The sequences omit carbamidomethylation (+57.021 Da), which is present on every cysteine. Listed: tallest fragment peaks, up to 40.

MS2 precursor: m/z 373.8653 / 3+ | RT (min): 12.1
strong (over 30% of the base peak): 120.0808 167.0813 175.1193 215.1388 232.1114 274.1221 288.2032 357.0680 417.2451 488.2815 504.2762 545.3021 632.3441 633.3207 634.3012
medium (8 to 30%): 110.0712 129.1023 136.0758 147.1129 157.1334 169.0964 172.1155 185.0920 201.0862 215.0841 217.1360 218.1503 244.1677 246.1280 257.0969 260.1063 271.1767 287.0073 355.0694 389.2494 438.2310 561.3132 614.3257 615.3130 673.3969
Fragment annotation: 175.1193 = y1 +R | 288.2032 = y2 +L | 545.3021 = y4 +EQ | 673.3969 = y5 +K | 438.2310 = y7^2 +SD | 271.1767 = y2-17 | 217.1360 = a2
Matches:
1. MLSDKEQLR (confidence 0.98)
Elemental formula: C46H82N14O16S
Error: -1.2 ppm
Intensity explained: 21%
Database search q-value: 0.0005
Source protein: Cullin-associated NEDD8-dissociated protein 1 (CAND1, A7MBJ5)
Protein positions: 95-103
Protein's organism: Bos taurus
Measured neutral mass: 1118.574 Da
Cleavage: one end was not made by the enzyme
Residues whose order the peaks leave open: M1-L2, S3-D4, E6-Q7

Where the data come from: Taxon: Bos taurus. Sample conditions: strain: Holstein; material: rumen epithelium. Cleavage enzyme: trypsin. Fragment spectra were generated by HCD and measured on Q Exactive HF.